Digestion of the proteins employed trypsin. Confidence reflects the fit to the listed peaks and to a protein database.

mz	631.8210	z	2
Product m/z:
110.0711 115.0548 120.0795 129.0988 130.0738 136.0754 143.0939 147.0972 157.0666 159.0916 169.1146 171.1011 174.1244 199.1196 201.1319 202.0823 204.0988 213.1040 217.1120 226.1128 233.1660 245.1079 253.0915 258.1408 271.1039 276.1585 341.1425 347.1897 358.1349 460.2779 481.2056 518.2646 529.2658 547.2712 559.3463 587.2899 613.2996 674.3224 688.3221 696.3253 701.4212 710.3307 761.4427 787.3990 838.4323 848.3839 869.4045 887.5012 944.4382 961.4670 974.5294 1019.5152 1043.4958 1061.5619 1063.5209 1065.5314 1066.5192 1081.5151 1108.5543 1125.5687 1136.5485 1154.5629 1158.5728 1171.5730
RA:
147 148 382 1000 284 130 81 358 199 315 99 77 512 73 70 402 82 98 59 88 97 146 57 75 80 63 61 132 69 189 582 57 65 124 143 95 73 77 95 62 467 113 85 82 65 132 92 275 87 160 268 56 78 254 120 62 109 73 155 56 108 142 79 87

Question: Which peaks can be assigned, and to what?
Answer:
  276.1585 y2 +EK
  347.1897 y3 +A
  460.2779 y4 +L
  559.3463 y5 +V
  701.4212 y7 +AA
  887.5012 y8 +W
  974.5294 y9 +S
  1061.5619 y10 +S
  202.0823 b2 +NS
  258.1408 y2-H2O
  271.1039 b3-H2O
  358.1349 b4-H2O
  159.0916 immonium W

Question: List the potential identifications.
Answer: NSSSWAAVLAEK, firm

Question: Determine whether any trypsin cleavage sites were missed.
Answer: No, none.

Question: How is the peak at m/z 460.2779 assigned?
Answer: m/z 460.2779 = y4; the last 4 residues (LAEK), charge 1+.

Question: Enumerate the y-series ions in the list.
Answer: y2, y3, y4, y5, y7, y8, y9 and y10.